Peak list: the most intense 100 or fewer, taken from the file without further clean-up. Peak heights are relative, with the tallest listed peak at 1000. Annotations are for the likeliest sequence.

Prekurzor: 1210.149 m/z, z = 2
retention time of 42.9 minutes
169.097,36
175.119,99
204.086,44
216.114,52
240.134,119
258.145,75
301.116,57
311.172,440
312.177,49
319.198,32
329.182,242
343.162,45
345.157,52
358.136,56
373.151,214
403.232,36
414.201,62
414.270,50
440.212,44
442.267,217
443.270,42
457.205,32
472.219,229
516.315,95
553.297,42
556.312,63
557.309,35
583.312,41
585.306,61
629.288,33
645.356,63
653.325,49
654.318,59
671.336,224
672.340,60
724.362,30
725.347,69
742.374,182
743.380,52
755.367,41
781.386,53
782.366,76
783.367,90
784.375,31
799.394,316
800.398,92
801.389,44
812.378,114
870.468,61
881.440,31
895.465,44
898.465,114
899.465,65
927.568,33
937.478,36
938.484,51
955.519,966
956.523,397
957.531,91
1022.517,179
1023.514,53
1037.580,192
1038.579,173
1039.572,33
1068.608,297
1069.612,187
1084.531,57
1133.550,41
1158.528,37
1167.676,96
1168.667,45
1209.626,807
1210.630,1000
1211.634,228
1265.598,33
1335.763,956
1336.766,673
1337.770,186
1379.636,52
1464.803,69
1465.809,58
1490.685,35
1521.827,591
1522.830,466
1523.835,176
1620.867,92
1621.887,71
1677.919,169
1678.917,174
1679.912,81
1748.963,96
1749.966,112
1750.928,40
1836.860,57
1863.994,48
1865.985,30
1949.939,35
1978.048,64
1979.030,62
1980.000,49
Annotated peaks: 169.097: int PA | 175.119: y1 | 240.134: b2-H2O | 258.145: b2 | 301.116: int NDA | 311.172: b3-H2O | 312.177: b3-H2O iso1 | 329.182: b3 | 343.162: int IND | 358.136: int NDAG | 403.232: y3 | 414.201: int AIND | 414.270: a4 | 440.212: int PNVE | 442.267: b4 | 443.270: b4 iso1 | 516.315: y4 | 553.297: int PNVEI | 556.312: b5 | 645.356: y5 | 653.325: b6-H2O | 654.318: b6-NH3 | 671.336: b6 | 672.340: b6 iso1 | 724.362: b7-H2O | 725.347: b7-NH3 | 742.374: b7 | 743.380: b7 iso1 | 781.386: b8-H2O | 782.366: b8-NH3 | 799.394: b8 | 800.398: b8 iso1 | 870.468: a9 | 881.440: b9-NH3 | 898.465: b9 | 899.465: b9 iso1 | 937.478: b10-H2O | 955.519: y8 | 956.523: y8 iso1 | 957.531: y8 iso2 | 1068.608: y9 | 1069.612: y9 iso1 | 1084.531: b11 | 1167.676: y10 | 1335.763: y12 | 1336.766: y12 iso1 | 1337.770: y12 iso2 | 1464.803: y13 | 1465.809: y13 iso1 | 1521.827: y14 | 1522.830: y14 iso1 | 1523.835: y14 iso2 | 1677.919: y16 | 1678.917: y16 iso1 | 1679.912: y16 iso2 | 1748.963: y17 | 1749.966: y17 iso1 | 1863.994: y18 | 1978.048: y19
Assignment: [Carbamidomethyl]-ISAINDAGVGEPAVIPNVEIVER
ID confidence: about even, 50%

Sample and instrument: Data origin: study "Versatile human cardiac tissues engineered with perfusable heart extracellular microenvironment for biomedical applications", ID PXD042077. Organism: Sus scrofa domesticus. Recorded for this sample: material: decellularized heart extracellular matrix hydrogel. The proteins were cleaved with trypsin. Measured on Q Exactive HF (HCD).